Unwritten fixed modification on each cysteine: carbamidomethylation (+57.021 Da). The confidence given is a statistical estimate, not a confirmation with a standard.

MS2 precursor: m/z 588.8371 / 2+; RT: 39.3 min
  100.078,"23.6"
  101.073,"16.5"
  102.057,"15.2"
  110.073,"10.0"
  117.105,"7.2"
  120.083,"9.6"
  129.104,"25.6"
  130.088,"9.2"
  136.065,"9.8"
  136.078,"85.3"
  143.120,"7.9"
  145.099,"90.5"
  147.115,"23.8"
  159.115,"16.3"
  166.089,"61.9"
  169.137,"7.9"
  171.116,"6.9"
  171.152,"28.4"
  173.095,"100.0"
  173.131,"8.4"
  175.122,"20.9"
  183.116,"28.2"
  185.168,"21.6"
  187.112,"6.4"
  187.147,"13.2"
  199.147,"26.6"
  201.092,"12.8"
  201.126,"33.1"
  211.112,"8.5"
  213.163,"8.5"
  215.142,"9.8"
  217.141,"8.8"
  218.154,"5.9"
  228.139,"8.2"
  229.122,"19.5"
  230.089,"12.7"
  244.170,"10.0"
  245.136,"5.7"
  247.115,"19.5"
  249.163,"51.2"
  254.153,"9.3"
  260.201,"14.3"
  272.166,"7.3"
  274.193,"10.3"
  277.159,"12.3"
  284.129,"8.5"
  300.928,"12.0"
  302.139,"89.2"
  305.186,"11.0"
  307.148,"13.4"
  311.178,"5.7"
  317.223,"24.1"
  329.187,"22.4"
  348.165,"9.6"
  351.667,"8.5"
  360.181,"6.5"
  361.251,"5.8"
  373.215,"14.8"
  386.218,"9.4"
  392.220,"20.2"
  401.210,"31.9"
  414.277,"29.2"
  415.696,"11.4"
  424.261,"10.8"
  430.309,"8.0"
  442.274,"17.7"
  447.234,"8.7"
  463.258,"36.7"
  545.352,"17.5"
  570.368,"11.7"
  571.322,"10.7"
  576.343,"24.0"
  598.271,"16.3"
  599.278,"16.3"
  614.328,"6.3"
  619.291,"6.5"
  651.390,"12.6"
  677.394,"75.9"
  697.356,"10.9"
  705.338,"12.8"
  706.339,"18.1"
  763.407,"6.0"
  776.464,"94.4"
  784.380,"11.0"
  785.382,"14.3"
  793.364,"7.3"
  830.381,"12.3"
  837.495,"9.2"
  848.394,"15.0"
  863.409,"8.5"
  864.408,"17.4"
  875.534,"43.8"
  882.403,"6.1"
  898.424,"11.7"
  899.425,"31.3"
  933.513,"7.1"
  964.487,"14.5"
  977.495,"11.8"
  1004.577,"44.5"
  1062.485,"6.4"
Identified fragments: imm E (102.057), y1-H2O (129.104), y1-NH3 (130.088), a2 (145.099), y1 (147.115), b2 (173.095), y2-NH3 (201.126), y2 (218.154), int. IAS-H2O (254.153), int. IAS (272.166), b3-H2O (284.129), b3 (302.139), y3 (305.186), a4 (373.215), y4 (392.220), b4 (401.210), y5 (463.258), y6 (576.343), y7 (677.394), y8 (776.464), y9 (875.534), y10 (1004.577)
Candidates, best first:
1. TAEVVTIASSAK | 0.99
Modifications: none
Mass error: +16.9 ppm
Bonds covered: 10 of 11
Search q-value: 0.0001
Taxon: Brochothrix thermosphacta
Observed mass: 1175.660 Da

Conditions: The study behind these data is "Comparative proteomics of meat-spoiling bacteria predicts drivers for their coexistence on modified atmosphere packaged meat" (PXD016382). Sample details: material: bacterial cells; medium: meat simulation medium; time: exponential growth phase. Peptides were generated by digestion with trypsin. How were the spectra acquired? On Q Exactive HF-X, using HCD.